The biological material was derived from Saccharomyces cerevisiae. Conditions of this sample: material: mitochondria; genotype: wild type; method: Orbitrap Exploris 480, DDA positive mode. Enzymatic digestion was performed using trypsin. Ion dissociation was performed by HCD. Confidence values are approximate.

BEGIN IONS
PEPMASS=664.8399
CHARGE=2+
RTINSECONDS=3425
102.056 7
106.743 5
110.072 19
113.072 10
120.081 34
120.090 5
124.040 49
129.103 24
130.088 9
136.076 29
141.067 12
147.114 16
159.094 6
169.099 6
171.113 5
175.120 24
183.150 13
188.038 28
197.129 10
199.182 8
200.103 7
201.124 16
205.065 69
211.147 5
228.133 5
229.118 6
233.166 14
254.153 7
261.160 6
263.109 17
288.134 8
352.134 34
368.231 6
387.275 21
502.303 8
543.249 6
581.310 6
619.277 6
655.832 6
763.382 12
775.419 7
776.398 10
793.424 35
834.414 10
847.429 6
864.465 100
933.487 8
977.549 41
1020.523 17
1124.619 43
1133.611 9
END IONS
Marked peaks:
y1 +R: 175.12
y3 +VL: 387.28
y4 +D: 502.30
y6 +QY: 793.42
y7 +A: 864.47
y8 +L: 977.55
y9 +F: 1124.62
b2 +GM[+15.9949]: 205.07
b3 +F: 352.13
y6-H2O: 775.42
y6-NH3: 776.40
y7-NH3: 847.43
b2-CH4SO: 141.07
b7-CH4SO: 763.38
prec-H2O 2+: 655.83
internal-AQ: 200.10
internal-FL-CO: 233.17
internal-FL: 261.16
immonium F: 120.08
immonium Y: 136.08
Top hit: GM[+15.9949]FLAQYDVLR - 0.99
Chemical formula: C60H93N15O17S | Matched intensity: 60% | Bond coverage: 7 of 10 | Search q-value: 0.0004 | Taxon: Saccharomyces cerevisiae | Specificity: one end was not made by the enzyme